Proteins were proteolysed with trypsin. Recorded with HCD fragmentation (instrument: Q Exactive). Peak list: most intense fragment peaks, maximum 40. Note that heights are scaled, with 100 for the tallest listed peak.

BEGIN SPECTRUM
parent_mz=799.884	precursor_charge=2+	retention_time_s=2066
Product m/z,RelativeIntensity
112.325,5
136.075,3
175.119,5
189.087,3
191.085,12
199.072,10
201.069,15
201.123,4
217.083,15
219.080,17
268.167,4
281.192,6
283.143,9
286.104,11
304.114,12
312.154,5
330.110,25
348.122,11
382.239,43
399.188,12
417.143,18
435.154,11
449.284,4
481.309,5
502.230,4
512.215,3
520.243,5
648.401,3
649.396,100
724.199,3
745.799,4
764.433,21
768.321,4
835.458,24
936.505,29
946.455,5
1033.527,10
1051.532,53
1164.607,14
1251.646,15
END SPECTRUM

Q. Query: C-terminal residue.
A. K (lysine).

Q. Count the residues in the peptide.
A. 16 amino acid residues.

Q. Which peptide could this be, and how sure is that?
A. MSESLDTADPAVTGAK[Label:13C(6)] (99%)

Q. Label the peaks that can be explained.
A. 189.087 internal SE-CO | 191.085 a2 | 199.072 internal SE-H2O | 201.069 b2-H2O | 201.123 internal SL | 217.083 internal SE | 219.080 b2 | 268.167 internal PAV | 281.192 y3 | 286.104 internal SES-H2O | 304.114 internal SES | 330.110 b3-H2O | 348.122 b3 | 382.239 y4 | 417.143 b4-H2O | 435.154 b4 | 481.309 y5 | 649.396 y7 | 764.433 y8 | 835.458 y9 | 936.505 y10 | 1033.527 y11-H2O | 1051.532 y11 | 1164.607 y12 | 1251.646 y13

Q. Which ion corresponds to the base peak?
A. At m/z 649.396 the ion is y7, which denotes the last 7 residues (PAVTGAK), charge 1+.

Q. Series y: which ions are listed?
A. y3, y4, y5, y7, y8, y9, y10, y11, y12 and y13.